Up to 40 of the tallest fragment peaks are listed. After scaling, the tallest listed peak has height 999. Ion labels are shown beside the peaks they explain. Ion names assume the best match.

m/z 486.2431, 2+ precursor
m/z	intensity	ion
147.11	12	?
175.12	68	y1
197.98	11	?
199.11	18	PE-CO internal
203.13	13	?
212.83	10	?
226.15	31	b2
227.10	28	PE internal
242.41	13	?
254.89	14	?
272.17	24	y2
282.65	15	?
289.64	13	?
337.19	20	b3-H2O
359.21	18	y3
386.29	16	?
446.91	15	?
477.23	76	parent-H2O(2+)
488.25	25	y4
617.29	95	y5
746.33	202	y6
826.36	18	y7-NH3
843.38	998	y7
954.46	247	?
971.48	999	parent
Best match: KPEEESPR - confident
Modifications: none
Elemental formula: C40H66N12O16
Calculated monoisotopic mass: 970.4720 Da
Error: -0.3 ppm
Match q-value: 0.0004
Protein match: Nuclear autoantigenic sperm protein (NASP, P49321)
Position in protein: 721-728
Species: Homo sapiens
Observed mass: 970.472 Da
Residues whose order the peaks leave open: none

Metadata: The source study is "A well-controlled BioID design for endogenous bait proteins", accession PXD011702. Taxonomy: Homo sapiens. Experimental condition: strain: HCT116; material: cells; treatment: doxorubicin and biotin; dose: doxorubicin 1 µM; biotin 50 µM; time: 24 h; medium: McCoy's 5A with dialyzed FBS; extract: streptavidin enrichment of biotinylated proteins. Protein digestion was performed with trypsin. The mass spectrometer used for acquisition was Q Exactive. Fragment m/z values are singly charged equivalents where a charge could be assigned, and as recorded otherwise.